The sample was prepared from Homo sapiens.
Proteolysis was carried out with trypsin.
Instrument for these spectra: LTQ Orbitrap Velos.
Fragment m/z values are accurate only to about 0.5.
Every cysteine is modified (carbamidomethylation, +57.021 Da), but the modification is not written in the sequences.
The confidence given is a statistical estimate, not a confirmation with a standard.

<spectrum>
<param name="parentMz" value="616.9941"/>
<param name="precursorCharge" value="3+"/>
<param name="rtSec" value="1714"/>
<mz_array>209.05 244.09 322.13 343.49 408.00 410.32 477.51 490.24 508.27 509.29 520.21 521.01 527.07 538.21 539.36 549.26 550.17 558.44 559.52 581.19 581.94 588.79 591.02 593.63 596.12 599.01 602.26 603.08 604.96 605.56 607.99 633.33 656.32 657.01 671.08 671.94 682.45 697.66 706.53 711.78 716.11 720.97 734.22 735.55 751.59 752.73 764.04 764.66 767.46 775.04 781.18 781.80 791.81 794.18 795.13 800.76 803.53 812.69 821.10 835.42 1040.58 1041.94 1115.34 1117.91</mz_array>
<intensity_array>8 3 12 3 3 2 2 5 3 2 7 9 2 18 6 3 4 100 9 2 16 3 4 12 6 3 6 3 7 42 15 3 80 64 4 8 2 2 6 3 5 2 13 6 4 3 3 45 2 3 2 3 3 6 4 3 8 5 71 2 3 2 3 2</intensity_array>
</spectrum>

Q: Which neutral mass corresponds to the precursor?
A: Computed: 1847.960 Da. Method: (m/z − 1.00728) × 3.

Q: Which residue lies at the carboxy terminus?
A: Arginine (R).

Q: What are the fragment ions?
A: 835.42 is y7, 607.99 is y11++, 656.32 is y12++ +P, 720.97 is y13++ +E, 764.66 is y14++ +S, 821.10 is y15++ +L, 593.63 is y16+++ +H, 209.05 is b2 +AH, 322.13 is b3 +L, 538.21 is b5 +SE, 520.21 is b5-H2O, 539.36 is b5 iso1

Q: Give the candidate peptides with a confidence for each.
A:
1. AHLSEPPPGKEGPLTYR [0.99]

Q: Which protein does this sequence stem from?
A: Paladin (PALD1, Q9ULE6), residues 583 to 599.

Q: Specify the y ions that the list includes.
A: y7, y11, y12, y13, y14, y15 and y16.